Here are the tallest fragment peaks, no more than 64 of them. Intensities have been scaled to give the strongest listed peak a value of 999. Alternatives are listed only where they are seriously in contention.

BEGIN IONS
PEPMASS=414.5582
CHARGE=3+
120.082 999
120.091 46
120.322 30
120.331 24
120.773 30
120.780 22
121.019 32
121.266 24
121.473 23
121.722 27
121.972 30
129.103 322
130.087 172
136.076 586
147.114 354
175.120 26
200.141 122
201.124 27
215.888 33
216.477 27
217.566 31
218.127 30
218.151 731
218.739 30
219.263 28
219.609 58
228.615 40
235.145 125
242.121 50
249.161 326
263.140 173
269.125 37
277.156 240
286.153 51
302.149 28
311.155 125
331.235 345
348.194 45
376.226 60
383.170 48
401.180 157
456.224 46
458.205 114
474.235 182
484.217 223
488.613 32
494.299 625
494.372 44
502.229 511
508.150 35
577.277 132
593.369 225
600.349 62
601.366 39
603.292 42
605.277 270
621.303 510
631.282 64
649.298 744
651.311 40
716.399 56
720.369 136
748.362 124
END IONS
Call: ERDTFVYLAK
Match probability: 0.99
Modified residues: none; Molecular formula: C57H88N14O17; Mass error: +6.1 ppm; Share of listed intensity explained: 83%; Backbone bonds with an ion: 8 of 9; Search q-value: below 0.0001; Order not shown by the fragments: E1-R2
Interpreted peaks: 147.114 y1; 218.151 y2; 331.235 y3; 494.299 y4; 593.369 y5; 286.153 b2; 401.180 b3; 502.229 b4; 649.298 b5; 748.362 b6; 456.224 b7²⁺; 129.103 y1-H2O; 130.087 y1-NH3; 200.141 y2-H2O; 201.124 y2-NH3; 269.125 b2-NH3; 383.170 b3-H2O; 484.217 b4-H2O; 631.282 b5-H2O; 474.235 a4; 621.303 a5; 720.369 a6; 235.145 int. VY-CO; 249.161 int. YL-CO; 263.140 int. VY; 277.156 int. YL; 348.194 int. TFV; 376.226 int. VYL; 120.082 Imm-F; 136.076 Imm-Y

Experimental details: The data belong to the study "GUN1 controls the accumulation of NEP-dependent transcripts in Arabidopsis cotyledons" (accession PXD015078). This sample is of Arabidopsis thaliana origin. Digestion: trypsin. Instrument for these spectra: Q Exactive.